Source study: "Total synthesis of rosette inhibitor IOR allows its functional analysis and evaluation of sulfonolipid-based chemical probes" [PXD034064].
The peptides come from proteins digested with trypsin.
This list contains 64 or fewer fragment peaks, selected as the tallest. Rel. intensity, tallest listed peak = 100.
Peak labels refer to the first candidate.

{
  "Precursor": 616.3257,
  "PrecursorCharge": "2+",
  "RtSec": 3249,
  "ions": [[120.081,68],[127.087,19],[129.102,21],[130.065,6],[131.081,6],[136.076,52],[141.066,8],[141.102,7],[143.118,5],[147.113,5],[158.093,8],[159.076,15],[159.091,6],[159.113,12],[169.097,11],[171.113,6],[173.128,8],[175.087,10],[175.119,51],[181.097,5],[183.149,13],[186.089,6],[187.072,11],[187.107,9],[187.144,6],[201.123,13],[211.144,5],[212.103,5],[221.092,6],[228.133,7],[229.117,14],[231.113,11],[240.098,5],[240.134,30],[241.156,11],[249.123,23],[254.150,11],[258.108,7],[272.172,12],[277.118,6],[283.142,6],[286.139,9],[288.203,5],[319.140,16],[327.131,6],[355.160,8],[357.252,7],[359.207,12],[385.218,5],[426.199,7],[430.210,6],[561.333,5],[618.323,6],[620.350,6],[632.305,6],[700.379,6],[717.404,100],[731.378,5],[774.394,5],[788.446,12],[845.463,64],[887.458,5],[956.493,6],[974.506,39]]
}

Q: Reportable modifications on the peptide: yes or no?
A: No, nothing to report.

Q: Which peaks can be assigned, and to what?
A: 175.12 (y1+ +R), 288.20 (y2+ +I), 620.35 (y5+ +AFN), 717.40 (y6+ +P), 359.21 (y6++), 788.45 (y7+ +A), 845.46 (y8+ +G), 974.51 (y9+ +E), 159.08 (b2+ +AS), 158.09 (y1-NH3+), 385.22 (y3-NH3+), 700.38 (y6-NH3+), 956.49 (y9-H2O+), 141.07 (b2-H2O+), 240.13 (b3-H2O+), 426.20 (b5-H2O+), 131.08 (a2+), 141.10 (internal-AP-CO), 159.11 (internal-SV-CO), 169.10 (internal-AP), 187.07 (internal-EG), 187.11 (internal-SV), 201.12 (internal-VE-CO), 228.13 (internal-NI), 229.12 (internal-VE), 240.10 (internal-EGA-H2O), 258.11 (internal-EGA), 286.14 (internal-VEG), 355.16 (internal-EGAP), 430.21 (internal-PAFN), 120.08 (imm(F))

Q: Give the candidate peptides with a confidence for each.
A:
- ASVEGAPAFNIR (confidence 99%)

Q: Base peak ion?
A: The ion at m/z 717.404 is y6+, corresponding to the last 6 residues (PAFNIR), charge 1+.

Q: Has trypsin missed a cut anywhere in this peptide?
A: None were missed.